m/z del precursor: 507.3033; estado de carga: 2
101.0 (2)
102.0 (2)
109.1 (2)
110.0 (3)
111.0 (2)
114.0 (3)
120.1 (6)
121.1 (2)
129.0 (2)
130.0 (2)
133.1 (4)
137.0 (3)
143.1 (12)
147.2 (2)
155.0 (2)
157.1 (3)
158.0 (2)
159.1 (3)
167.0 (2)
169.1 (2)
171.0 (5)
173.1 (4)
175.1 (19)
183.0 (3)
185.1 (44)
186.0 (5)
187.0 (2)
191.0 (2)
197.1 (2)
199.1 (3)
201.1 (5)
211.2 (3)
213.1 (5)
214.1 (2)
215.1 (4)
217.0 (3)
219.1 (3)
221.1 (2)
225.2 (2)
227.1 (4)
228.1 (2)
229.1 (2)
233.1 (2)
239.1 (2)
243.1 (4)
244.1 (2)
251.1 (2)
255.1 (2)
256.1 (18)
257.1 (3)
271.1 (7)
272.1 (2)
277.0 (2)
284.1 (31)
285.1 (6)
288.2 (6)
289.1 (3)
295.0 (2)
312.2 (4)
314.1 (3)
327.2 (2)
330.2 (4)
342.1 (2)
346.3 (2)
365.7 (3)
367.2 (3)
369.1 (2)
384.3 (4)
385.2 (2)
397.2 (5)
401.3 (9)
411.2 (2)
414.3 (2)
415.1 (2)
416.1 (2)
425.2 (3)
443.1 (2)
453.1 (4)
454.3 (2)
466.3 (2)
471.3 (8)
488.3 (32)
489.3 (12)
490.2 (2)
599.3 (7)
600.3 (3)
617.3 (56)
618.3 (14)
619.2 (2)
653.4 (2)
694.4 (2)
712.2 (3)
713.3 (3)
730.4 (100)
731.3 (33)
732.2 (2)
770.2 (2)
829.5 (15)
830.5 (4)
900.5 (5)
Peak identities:
y2 +VR[+10.0083]	284.1
y3 +I	397.2
y6(2+) +FQE	401.3
y7 +V	900.5
b2 +IV	213.1
b4 +FQ	488.3
b5 +E	617.3
b6 +I	730.4
b7 +V	829.5
b4-NH3	471.3
b5-H2O	599.3
y1 or a2	185.1
immonium F	120.1
b4 13C	489.3
b5 13C	618.3
b6 13C	731.3
b7 13C	830.5
Top candidate: IVFQEIVR[+10.0083] - toss-up; else EALEGILIR - long shot
Measured neutral mass: 1012.592 Da

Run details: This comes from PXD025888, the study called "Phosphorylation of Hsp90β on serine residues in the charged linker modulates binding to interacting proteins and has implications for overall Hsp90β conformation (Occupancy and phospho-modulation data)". The sample was obtained from Homo sapiens. Instrument used: Orbitrap Fusion. MS2 resolution: low (0.5 m/z tolerance).